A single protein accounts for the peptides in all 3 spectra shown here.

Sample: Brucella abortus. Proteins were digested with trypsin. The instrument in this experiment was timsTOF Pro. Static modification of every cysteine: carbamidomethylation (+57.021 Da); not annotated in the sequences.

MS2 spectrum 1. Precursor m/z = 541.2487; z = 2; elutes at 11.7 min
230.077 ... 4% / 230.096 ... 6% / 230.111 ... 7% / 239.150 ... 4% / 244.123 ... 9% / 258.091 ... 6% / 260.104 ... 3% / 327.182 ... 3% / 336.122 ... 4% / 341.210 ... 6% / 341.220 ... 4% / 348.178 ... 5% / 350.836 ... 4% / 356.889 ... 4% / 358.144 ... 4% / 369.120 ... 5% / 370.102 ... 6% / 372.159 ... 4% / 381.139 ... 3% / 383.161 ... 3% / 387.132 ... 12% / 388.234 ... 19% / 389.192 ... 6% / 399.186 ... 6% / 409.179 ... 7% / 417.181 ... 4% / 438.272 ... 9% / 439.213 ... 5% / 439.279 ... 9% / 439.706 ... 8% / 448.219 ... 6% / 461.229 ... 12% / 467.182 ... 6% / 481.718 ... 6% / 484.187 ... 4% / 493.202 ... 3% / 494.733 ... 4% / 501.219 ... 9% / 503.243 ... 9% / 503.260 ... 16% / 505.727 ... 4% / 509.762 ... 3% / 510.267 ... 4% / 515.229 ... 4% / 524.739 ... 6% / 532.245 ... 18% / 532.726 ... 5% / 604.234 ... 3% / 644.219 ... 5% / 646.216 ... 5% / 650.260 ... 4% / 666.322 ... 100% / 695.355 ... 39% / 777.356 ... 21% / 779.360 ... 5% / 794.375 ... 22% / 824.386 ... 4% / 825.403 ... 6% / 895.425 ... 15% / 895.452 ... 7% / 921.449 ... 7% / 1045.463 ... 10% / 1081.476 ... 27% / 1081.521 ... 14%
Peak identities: 388.234: y3, 439.213: y7-H2O(2+), 439.706: y7-NH3(2+), 448.219: y7(2+), 503.260: y4, 532.245: parent-H2O(2+), 532.726: parent-NH3(2+), 666.322: y5, 777.356: y6-NH3, 794.375: y6, 895.425: y7
Proposed sequence: GETQYDNVR
How sure: 99%
Also possible: nothing close

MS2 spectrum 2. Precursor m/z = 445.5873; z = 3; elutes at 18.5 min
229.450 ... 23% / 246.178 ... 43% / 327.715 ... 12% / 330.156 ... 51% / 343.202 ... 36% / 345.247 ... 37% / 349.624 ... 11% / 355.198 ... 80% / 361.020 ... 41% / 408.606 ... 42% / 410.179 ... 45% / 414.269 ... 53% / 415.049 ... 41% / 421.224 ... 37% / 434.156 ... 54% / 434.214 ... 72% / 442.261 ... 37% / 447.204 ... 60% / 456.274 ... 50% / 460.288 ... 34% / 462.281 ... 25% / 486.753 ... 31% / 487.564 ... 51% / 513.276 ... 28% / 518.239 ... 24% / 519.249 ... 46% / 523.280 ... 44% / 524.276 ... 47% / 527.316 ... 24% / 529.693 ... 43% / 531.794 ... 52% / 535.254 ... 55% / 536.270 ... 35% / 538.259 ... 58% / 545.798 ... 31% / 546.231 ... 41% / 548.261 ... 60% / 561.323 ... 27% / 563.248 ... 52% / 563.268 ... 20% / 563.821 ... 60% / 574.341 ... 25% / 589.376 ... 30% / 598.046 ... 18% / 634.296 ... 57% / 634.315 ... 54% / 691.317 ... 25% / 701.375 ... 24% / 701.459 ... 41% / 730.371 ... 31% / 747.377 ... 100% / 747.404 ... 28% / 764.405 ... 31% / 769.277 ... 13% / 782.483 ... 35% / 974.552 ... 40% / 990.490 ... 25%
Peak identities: 246.178: y2, 345.247: y3, 434.214: b3, 442.261: y4-H2O, 486.753: b8-H2O(2+), 536.270: b9-H2O(2+), 546.231: b4-NH3, 563.248: b4, 634.296: b5, 701.459: y6, 747.377: b6, 990.490: b8
Proposed sequence: RYNEALKDVVK
How sure: 99%
Also possible: nothing close

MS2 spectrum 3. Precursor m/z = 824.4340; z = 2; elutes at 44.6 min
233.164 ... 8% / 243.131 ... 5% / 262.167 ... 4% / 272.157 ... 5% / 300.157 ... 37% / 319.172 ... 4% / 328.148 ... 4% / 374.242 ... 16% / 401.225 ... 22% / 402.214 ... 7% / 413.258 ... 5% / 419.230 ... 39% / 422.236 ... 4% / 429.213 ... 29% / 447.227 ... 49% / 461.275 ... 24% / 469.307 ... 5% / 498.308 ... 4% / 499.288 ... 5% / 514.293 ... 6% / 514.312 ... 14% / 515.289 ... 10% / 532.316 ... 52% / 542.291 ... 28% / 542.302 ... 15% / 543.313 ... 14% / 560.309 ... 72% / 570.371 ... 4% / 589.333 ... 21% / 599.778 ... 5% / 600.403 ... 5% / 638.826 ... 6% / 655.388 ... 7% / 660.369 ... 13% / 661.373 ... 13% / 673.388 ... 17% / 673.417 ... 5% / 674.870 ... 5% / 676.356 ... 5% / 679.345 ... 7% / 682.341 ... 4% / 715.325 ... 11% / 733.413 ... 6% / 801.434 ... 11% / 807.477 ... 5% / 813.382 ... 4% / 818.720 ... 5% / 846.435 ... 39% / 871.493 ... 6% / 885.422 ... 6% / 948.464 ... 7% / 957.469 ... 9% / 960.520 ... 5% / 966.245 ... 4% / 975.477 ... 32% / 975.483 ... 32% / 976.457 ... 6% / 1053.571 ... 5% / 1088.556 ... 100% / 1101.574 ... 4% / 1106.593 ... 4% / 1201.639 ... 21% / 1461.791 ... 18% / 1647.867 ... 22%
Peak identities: 272.157: a3, 300.157: b3, 374.242: y4, 419.230: a4, 429.213: b4-H2O, 447.227: b4, 461.275: y5, 532.316: a5, 542.302: b5-H2O, 560.309: b5, 589.333: y6, 655.388: b6-H2O, 660.369: y7, 673.388: b6, 674.870: y13(2+), 846.435: y9, 957.469: y10-H2O, 975.477: y10, 1088.556: y11, 1201.639: y12, 1461.791: y14, 1647.867: parent
Proposed sequence: EGLFIIEDAAQSIGGK
How sure: 99%
Also possible: nothing close

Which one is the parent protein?
DegT/DnrJ/EryC1/StrS family protein (BruAb1_1588, Q57BS1).

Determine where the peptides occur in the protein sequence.
EGLFIIEDAAQSIGGK (155-170), GETQYDNVR (222-230), RYNEALKDVVK (265-275).

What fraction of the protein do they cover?
Coverage = 36/374 residues = 10%.